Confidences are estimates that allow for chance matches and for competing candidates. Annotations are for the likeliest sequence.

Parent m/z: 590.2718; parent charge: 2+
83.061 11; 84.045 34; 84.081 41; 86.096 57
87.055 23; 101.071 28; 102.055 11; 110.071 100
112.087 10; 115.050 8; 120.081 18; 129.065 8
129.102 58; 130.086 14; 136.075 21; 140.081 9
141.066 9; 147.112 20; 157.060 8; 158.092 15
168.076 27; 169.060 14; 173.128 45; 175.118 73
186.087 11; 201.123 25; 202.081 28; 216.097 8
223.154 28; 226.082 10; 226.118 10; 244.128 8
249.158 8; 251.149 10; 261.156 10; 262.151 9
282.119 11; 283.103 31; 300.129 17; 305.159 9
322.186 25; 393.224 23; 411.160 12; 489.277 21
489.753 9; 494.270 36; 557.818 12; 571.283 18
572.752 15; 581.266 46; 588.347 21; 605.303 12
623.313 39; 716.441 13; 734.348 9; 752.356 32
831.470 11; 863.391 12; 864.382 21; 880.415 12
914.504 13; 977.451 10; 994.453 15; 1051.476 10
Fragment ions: y1+ +R = 175.118; y2+ +F = 322.186; y3+ +A = 393.224; y4+ +T = 494.270; y5+ +E = 623.313; y6+ +E = 752.356; y7+ +Q = 880.415; y8+ +N = 994.453; y9+ +G = 1051.476; b2+ +QG = 186.087; b3+ +N = 300.129; y2-NH3+ = 305.159; y5-H2O+ = 605.303; y6-H2O+ = 734.348; y7-NH3+ = 863.391; b2-H2O+ = 168.076; b2-NH3+ = 169.060; b3-H2O+ = 282.119; b3-NH3+ = 283.103; b4-NH3+ = 411.160; a1+ = 101.071; a2+ = 158.092; parent-H2O++ = 581.266; immonium E-H2O = 84.045; immonium N = 87.055; immonium E = 102.055; immonium R-NH3 = 112.087; immonium F = 120.081
Leading candidate: QGNQEETAFR
How sure: 0.99
Other possibilities: none in contention
PTMs: none; Formula: C48H74N16O19; Matched intensity: 46%; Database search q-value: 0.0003; Neutral mass: 1178.529 Da; Order not fixed by the main ion series: none

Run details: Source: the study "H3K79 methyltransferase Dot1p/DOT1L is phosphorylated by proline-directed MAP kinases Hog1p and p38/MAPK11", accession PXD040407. The sample was sourced from Saccharomyces cerevisiae. Recorded for this sample: material: purified Dot1p protein (gel band). Digest: trypsin. Note that the instrument was Q Exactive HF.